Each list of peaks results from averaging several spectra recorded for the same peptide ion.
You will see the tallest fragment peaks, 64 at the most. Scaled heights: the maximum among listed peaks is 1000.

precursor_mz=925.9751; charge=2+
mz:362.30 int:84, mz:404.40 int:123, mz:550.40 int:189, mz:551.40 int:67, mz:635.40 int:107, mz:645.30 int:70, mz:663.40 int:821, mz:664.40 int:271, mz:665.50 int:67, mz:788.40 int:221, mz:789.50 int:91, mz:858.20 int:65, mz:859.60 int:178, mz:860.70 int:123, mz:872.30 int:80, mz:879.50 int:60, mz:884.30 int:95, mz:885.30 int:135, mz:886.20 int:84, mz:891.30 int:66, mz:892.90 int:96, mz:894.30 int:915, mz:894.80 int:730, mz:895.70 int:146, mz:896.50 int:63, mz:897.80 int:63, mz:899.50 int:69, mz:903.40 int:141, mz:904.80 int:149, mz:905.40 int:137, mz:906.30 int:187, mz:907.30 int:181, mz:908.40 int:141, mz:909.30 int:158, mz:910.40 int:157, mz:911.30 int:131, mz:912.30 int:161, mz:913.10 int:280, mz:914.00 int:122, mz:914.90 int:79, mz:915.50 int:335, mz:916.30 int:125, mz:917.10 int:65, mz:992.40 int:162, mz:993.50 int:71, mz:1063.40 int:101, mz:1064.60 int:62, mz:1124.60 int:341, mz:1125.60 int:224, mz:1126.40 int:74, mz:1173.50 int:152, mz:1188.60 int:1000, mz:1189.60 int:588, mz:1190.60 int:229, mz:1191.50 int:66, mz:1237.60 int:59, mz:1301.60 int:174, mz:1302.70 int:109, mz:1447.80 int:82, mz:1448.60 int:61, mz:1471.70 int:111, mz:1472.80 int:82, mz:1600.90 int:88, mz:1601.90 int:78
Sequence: HLEGLLPVGM[+15.9949]PTADTQR
Confidence: confident, 99%
Share of listed intensity explained: 44%
Backbone bonds with an ion: 7 of 16
Protein: Sodium-coupled neutral amino acid transporter 3 (Slc38a3, Q9JHZ9)
Protein positions: 18-34
Protein's organism: Rattus norvegicus
Stretches of unproven order: H1-L2, G4-L5, P7-V8, G9-M10, P11-D14, T15-R17
Assigned peaks: y3 404.40; y7 788.40; y9 992.40; y11 1188.60; y12 1301.60; y14 1471.70; y15 1600.90; b5 550.40; b6 663.40; b8 859.60; b10 1063.40; b14 1447.80; b3-H2O 362.30; b6-H2O 645.30; b9-NH3 899.50; a6 635.40; b5 isotope 551.40; b6 isotope 664.40; y7 isotope 789.50; b8 isotope 860.70; y9 isotope 993.50; b10 isotope 1064.60; y11 isotope 1189.60; y12 isotope 1302.70; y14 isotope 1472.80; y15 isotope 1601.90

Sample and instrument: Species sampled: Rattus norvegicus. Frag. method: CID. Fragment tolerance: 0.5 m/z.